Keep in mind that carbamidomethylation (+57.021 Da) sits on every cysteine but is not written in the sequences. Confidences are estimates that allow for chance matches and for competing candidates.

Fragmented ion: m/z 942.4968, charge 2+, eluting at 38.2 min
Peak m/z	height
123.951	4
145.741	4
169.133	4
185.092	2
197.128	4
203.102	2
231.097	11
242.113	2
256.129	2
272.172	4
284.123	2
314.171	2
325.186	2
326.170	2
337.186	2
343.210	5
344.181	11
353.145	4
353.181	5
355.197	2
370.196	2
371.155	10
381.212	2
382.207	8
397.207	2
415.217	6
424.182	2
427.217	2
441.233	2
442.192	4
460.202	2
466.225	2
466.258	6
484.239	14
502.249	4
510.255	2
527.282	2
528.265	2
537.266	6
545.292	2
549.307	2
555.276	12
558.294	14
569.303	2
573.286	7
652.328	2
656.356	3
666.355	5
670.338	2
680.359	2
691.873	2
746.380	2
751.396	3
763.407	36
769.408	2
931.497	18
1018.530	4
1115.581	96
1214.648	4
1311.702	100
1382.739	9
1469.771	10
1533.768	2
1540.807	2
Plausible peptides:
1. TELASAPVPSPAPPPEAPR	99%
Mods: none; Elemental formula: C84H134N22O27; Mass error: +0.1 ppm; Share of listed intensity explained: 85%; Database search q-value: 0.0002; From protein: Synaptopodin 2-like protein (SYNPO2L, Q9H987)
Fragment matches:
169.13 internal PV-CO
185.09 internal PS
197.13 internal PV
203.10 a2
231.10 b2
256.13 internal SAP
272.17 y2
314.17 internal ELA
326.17 b3-H2O
343.21 y3
344.18 b3
353.18 internal PSPA
355.20 internal SAPV
381.21 internal PVPS
397.21 b4-H2O
415.22 b4
484.24 b5-H2O
502.25 b5
545.29 a6
555.28 b6-H2O
558.29 y11²⁺
569.30 y5
573.29 b6
652.33 b7-H2O
656.36 y13²⁺
666.36 y6
670.34 b7
691.87 y14²⁺
746.38 y7-NH3
751.40 b8-H2O
763.41 y7
769.41 b8
931.50 y9
1018.53 y10
1115.58 y11
1214.65 y12
1311.70 y13
1382.74 y14
1469.77 y15
1540.81 y16

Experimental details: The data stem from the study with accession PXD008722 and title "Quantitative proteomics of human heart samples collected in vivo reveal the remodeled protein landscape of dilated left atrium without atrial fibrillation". Organism of origin: Homo sapiens. Experimental condition: material: right atrium biopsy; clinical group: mitral valve regurgitation; fraction: 3. Proteins were subjected to digestion with trypsin. The peptide ions were fragmented by HCD; the mass spectrometer was Q Exactive.